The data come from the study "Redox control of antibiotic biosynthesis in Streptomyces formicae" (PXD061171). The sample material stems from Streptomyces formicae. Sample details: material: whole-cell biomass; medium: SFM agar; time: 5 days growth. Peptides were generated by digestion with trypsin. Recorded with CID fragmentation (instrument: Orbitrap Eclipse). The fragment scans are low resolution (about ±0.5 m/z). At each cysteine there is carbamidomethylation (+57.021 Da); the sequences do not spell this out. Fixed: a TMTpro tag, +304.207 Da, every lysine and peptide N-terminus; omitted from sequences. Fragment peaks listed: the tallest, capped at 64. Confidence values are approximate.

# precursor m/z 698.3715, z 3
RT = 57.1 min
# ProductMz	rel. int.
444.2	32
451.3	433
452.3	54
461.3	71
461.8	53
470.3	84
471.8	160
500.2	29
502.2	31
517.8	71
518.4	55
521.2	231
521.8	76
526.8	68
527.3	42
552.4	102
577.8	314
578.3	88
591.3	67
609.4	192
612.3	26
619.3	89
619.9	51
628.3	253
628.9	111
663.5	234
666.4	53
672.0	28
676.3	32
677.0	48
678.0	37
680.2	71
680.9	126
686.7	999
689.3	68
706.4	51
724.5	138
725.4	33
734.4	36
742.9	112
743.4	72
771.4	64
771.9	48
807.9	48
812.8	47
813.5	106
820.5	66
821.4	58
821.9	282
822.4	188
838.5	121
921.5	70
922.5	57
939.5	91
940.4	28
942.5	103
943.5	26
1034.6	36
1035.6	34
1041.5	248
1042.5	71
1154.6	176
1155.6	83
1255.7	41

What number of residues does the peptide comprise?
It has 14 residues.

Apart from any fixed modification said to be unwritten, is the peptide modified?
None to report.

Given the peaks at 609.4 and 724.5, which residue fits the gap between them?
For a gap of 115.1, the match is aspartate (D), with residue mass 115.0.

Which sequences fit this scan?
SGYSNEVLTNDGTK
Certainty: almost certain
Runners-up: none found

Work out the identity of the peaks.
m/z 451.3: y1
m/z 552.4: y2
m/z 609.4: y3
m/z 724.5: y4
m/z 838.5: y5
m/z 939.5: y6
m/z 470.3: y6++
m/z 526.8: y7++
m/z 612.3: b3
m/z 813.5: b5
m/z 942.5: b6
m/z 471.8: b6++
m/z 1041.5: b7
m/z 521.2: b7++
m/z 1154.6: b8
m/z 577.8: b8++
m/z 1255.7: b9
m/z 628.3: b9++
m/z 742.9: b11++
m/z 771.4: b12++
m/z 821.9: b13++
m/z 706.4: y4-H2O
m/z 820.5: y5-H2O
m/z 921.5: y6-H2O
m/z 1034.6: y7-H2O
m/z 619.3: b9-H2O++
m/z 452.3: y1 13C
m/z 725.4: y4 13C
m/z 940.4: y6 13C
m/z 943.5: b6 13C
m/z 1042.5: b7 13C
m/z 1155.6: b8 13C